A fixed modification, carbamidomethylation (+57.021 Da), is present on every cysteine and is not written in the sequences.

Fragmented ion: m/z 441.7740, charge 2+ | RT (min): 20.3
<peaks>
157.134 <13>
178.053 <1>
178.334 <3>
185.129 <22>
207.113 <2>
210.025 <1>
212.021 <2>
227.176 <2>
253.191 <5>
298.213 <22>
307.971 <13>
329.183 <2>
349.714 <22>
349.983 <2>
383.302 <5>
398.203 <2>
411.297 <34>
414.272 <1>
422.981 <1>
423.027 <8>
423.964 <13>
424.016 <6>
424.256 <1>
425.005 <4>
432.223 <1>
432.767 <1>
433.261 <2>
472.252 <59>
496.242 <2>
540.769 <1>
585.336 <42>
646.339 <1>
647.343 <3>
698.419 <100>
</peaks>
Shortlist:
* AIILPNNK (0.90)
Mods: none
Elemental formula: C40H71N11O11
Intensity explained: 81%
Taxon: Staphylococcus aureus
Stretches of unproven order: A1-I2, P5-K8
Fragment matches:
157.134: a2
185.129: b2
227.176: internal II
298.213: b3
349.714: y6 2+
383.302: a4
411.297: b4
432.767: prec-H2O 2+
433.261: prec-NH3 2+
472.252: y4
585.336: y5
698.419: y6

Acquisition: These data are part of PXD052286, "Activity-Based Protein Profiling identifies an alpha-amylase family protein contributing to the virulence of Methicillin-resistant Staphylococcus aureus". Sample from Staphylococcus aureus. Live cells labelled with biotinylated probes (2 µM) or DMSO, lysed in RIPA, streptavidin enrichment, on-bead trypsin digestion, C18 cleanup; nanoLC C18 60 min gradient, Orbitrap Exploris 480 DDA Top20; Proteome Discoverer 2.5. The proteins had been digested by trypsin. Fragmentation mode: CID.